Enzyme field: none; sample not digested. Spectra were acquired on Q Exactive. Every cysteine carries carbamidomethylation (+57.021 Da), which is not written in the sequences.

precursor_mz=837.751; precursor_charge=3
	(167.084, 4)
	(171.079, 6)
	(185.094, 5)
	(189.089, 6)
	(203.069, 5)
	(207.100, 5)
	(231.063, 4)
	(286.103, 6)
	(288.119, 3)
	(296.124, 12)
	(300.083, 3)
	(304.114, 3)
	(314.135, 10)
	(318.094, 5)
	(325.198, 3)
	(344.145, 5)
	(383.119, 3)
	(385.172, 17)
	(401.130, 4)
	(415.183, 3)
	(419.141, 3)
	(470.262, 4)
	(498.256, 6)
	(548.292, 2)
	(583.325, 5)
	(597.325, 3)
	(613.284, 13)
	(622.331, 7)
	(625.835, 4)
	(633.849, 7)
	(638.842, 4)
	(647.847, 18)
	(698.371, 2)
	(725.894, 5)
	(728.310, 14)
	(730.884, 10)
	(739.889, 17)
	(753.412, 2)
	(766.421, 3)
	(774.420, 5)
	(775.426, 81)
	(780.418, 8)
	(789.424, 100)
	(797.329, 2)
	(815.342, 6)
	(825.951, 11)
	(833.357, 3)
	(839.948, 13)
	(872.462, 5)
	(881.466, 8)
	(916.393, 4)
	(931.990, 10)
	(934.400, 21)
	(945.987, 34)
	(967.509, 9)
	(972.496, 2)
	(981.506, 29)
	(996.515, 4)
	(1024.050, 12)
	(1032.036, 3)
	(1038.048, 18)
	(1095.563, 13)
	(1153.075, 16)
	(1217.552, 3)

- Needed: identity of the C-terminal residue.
  T = threonine.

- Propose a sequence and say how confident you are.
  PARAPETRSQVTPSVPSEALDDST (99%)

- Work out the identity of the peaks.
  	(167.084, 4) [?]
	(171.079, 6) [?]
	(185.094, 5) [?]
	(189.089, 6) [y2-H2O]
	(203.069, 5) [?]
	(207.100, 5) [y2]
	(231.063, 4) [int(DD)]
	(286.103, 6) [?]
	(288.119, 3) [int(SEA)]
	(296.124, 12) [int(PSE-H2O)]
	(300.083, 3) [int(DDS-H2O)]
	(304.114, 3) [y3-H2O]
	(314.135, 10) [int(PSE)]
	(318.094, 5) [int(DDS)]
	(325.198, 3) [b3]
	(344.145, 5) [int(LDD)]
	(383.119, 3) [?]
	(385.172, 17) [int(PSEA)]
	(401.130, 4) [?]
	(415.183, 3) [int(ALDD)]
	(419.141, 3) [y4-H2O]
	(470.262, 4) [?]
	(498.256, 6) [int(PSEAL)]
	(548.292, 2) [?]
	(583.325, 5) [?]
	(597.325, 3) [b11++]
	(613.284, 13) [int(PSEALD)]
	(622.331, 7) [b6]
	(625.835, 4) [?]
	(633.849, 7) [?]
	(638.842, 4) [b12-H2O++]
	(647.847, 18) [b12++]
	(698.371, 2) [?]
	(725.894, 5) [?]
	(728.310, 14) [?]
	(730.884, 10) [b14-H2O++]
	(739.889, 17) [b14++]
	(753.412, 2) [?]
	(766.421, 3) [?]
	(774.420, 5) [?]
	(775.426, 81) [?]
	(780.418, 8) [b15-H2O++]
	(789.424, 100) [b15++]
	(797.329, 2) [?]
	(815.342, 6) [?]
	(825.951, 11) [?]
	(833.357, 3) [?]
	(839.948, 13) [?]
	(872.462, 5) [b17-H2O++]
	(881.466, 8) [b17++]
	(916.393, 4) [y9-H2O]
	(931.990, 10) [?]
	(934.400, 21) [y9]
	(945.987, 34) [b18++]
	(967.509, 9) [?]
	(972.496, 2) [b19-H2O++]
	(981.506, 29) [b19++]
	(996.515, 4) [?]
	(1024.050, 12) [?]
	(1032.036, 3) [?]
	(1038.048, 18) [b20++]
	(1095.563, 13) [b21++]
	(1153.075, 16) [b22++]
	(1217.552, 3) [y12]

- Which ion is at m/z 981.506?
  The signal at m/z 981.506 is annotated b19++: the first 19 residues (PARAPETRSQVTPSVPSEA), charge 2+.